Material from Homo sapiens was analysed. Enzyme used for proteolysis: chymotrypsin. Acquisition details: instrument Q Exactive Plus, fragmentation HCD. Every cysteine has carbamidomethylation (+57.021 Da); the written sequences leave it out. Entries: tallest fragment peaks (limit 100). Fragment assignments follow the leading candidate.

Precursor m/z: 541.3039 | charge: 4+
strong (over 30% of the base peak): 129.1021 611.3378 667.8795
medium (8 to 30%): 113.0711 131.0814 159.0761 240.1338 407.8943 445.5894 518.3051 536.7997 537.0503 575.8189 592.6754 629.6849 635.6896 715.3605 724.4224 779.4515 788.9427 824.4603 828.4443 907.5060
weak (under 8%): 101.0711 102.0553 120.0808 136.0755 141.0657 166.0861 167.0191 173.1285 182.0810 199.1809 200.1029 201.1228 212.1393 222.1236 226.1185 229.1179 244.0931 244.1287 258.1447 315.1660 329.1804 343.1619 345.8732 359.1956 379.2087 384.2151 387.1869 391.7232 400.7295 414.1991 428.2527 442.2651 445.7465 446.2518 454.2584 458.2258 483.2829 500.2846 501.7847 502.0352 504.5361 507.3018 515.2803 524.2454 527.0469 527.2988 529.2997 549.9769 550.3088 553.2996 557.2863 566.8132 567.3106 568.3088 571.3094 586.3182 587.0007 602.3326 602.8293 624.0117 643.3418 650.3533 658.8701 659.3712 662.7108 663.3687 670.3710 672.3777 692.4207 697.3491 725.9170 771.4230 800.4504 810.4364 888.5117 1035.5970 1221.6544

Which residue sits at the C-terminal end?
Phenylalanine, F.

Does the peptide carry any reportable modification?
No, none.

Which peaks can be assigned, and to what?
101.07 imm(Q), 102.06 imm(E), 120.08 imm(F), 131.08 a2, 141.07 b2-H2O, 159.08 b2, 166.09 y1, 173.13 internal-TV-CO, 201.12 internal-TV, 229.12 internal-VE, 240.13 b3-H2O, 244.13 internal-DK, 258.14 b3, 315.17 internal-ADK, 329.18 internal-EKA, 345.87 y9^3+, 379.21 y3, 384.22 y10^3+, 387.19 b4, 407.89 y11^3+, 428.25 internal-VEKA, 442.27 internal-KAEI, 445.59 y12^3+, 445.75 y8-NH3^2+, 454.26 y8^2+, 458.23 internal-EKAE, 483.28 y13^3+, 501.78 y18^4+, 502.04 y18^4+ isotope, 507.30 y4, 515.28 b5, 518.31 y9^2+, 527.05 y19^4+, 527.30 y19^4+ isotope, 536.80 parent-H2O^4+, 537.05 parent-NH3^4+, 549.98 y15^3+, 550.31 y15^3+ isotope, 566.81 y10-H2O^2+, 567.31 y10-NH3^2+, 568.31 b6-H2O, 575.82 y10^2+, 586.32 b6, 592.68 y16^3+, 602.33 y11-H2O^2+, 602.83 y11-NH3^2+, 611.34 y11^2+, 635.69 y17^3+, 658.87 y12-H2O^2+, 659.37 y12-NH3^2+, 667.88 y12^2+, 692.42 y6, 697.35 b7-H2O, 715.36 b7, 724.42 y13^2+, 779.45 y7, 788.94 y14^2+, 800.45 a8, 810.44 b8-H2O, 824.46 y15^2+, 828.44 b8, 888.51 y16^2+, 907.51 y8, 1035.60 y9

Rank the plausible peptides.
- GTVEKAEIIADKQSGKKRGF (prob. 99%)